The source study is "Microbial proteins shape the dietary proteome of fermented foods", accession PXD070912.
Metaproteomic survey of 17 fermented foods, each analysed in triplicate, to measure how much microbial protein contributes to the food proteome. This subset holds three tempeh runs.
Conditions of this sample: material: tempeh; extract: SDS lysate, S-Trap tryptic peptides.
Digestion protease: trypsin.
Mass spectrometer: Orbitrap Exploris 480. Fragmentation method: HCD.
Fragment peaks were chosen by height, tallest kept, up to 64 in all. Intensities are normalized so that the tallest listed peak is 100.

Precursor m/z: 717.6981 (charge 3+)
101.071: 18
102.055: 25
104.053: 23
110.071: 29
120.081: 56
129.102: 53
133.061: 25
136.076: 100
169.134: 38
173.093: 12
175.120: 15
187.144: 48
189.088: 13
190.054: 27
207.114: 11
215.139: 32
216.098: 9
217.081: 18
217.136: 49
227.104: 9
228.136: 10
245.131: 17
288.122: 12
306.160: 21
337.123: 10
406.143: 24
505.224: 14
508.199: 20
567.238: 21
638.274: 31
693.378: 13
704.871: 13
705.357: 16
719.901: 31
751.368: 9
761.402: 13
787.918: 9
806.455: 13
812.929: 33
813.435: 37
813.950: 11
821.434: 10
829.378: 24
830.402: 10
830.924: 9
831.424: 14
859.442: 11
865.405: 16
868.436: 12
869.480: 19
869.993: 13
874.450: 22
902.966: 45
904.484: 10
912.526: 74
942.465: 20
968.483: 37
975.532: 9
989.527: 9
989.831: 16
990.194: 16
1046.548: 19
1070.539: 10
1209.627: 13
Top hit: no confident match
Neutral mass: 2150.072 Da